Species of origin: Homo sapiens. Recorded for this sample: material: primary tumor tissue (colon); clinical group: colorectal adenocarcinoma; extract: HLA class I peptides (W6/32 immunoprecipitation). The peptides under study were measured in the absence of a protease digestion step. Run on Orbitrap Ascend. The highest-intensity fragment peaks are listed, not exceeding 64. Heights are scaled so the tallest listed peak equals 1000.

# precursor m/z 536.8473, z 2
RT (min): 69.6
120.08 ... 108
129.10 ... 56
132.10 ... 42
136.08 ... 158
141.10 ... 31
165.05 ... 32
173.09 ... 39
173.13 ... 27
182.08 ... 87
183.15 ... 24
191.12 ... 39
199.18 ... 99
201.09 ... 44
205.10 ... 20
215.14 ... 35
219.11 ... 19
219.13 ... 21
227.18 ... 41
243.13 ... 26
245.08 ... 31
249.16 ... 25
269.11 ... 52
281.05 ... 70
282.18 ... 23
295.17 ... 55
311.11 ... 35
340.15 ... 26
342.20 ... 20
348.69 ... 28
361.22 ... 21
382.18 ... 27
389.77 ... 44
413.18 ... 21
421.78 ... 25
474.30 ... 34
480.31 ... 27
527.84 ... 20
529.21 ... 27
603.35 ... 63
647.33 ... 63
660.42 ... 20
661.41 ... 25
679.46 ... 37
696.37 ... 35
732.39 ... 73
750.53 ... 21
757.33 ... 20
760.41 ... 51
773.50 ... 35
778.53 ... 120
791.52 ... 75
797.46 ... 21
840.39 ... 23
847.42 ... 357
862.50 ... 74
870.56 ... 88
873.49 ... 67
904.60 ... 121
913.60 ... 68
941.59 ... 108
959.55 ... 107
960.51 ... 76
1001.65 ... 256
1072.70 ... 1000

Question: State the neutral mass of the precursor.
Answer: 1071.680 Da; that is (m/z − 1.00728) times 2.

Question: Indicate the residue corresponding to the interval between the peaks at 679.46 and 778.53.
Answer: The distance between the peaks is 99.07, which fits the residue mass of valine (V), 99.07.

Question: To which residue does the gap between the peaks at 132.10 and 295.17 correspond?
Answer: The match is tyrosine (Y): gap 163.07, residue mass 163.06.

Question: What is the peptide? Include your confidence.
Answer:
1. APLLRKVYL - firm, 99%

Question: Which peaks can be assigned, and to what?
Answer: 132.10 = y1, 136.08 = imm. Y, 141.10 = a2, 282.18 = b3, 295.17 = y2, 389.77 = b7++, 527.84 = precursor-H2O++, 661.41 = y5-NH3, 679.46 = b6, 750.53 = a7, 778.53 = b7, 791.52 = y6, 904.60 = y7, 913.60 = a8, 941.59 = b8, 1001.65 = y8

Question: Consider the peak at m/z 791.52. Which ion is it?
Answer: The peak at m/z 791.52 is assigned to y6, which represents the last 6 residues (LRKVYL), charge 1+.

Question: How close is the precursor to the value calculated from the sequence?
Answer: Theoretical m/z 536.8475; mass error -0.4 ppm.